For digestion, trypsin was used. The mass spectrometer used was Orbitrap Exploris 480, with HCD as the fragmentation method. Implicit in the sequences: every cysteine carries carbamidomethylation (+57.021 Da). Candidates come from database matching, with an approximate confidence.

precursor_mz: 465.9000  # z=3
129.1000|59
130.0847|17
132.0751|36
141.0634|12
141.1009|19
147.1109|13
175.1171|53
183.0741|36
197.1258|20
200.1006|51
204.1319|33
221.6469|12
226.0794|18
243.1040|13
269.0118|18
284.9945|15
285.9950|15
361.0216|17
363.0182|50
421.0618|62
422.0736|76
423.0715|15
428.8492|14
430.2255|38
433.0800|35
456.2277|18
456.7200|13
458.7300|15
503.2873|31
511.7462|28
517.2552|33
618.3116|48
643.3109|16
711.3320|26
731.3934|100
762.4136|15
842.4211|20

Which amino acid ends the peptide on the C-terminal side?
Lysine, written K.

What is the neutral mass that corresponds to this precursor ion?
1394.678 Da, from (m/z − 1.00728) × 3.

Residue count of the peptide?
Peptide length = 13 residues.

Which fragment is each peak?
129.1000 y1-H2O, 130.0847 y1-NH3, 147.1109 y1, 204.1319 y2, 226.0794 b2-NH3, 243.1040 b2, 430.2255 y4, 456.2277 y9++, 511.7462 y10-H2O++, 517.2552 y5, 711.3320 y7

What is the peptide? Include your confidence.
NQLESIGHSPEGK 99%

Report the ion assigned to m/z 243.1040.
Ion b2 is the peak at m/z 243.1040: the first 2 residues (NQ), charge 1+.